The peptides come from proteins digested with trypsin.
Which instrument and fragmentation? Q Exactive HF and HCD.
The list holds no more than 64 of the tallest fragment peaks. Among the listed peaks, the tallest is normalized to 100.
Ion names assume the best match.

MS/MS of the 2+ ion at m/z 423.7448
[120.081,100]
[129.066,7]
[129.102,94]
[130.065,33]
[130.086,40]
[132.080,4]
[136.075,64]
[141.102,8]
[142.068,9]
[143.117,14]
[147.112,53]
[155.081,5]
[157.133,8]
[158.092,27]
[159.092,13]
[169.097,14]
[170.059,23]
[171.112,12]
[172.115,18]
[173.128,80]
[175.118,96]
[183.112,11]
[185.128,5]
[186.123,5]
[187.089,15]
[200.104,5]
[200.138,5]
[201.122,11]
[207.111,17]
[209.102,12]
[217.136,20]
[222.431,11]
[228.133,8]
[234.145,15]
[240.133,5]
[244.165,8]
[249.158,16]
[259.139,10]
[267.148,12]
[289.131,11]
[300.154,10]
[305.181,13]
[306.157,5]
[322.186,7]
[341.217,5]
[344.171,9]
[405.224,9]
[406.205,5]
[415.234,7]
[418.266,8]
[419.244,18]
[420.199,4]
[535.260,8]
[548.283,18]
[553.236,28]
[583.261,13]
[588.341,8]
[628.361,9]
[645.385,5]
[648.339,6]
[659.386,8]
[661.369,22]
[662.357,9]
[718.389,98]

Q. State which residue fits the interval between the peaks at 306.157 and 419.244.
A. Here the gap is 113.087, a match for leucine or isoleucine (L/I) with its residue mass of 113.084.

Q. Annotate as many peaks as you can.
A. 175.12 [y1+ +R], 306.16 [y2+ +M], 419.24 [y3+ +L], 548.28 [y4+ +E], 661.37 [y5+ +L], 718.39 [y6+ +G], 186.12 [b2+ +KG], 158.09 [y1-NH3+], 289.13 [y2-NH3+], 322.19 [y5-H2O++], 169.10 [b2-NH3+], 415.23 [precursor-NH3++], 300.15 [int(GLE)]

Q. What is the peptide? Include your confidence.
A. KGLELMR
Est. probability: 99%

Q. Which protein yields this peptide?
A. Girdin (Ccdc88a, Q5SNZ0), residues 739 to 745.

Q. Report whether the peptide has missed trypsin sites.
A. 1 left uncut: after K1.

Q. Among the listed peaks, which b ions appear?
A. b2.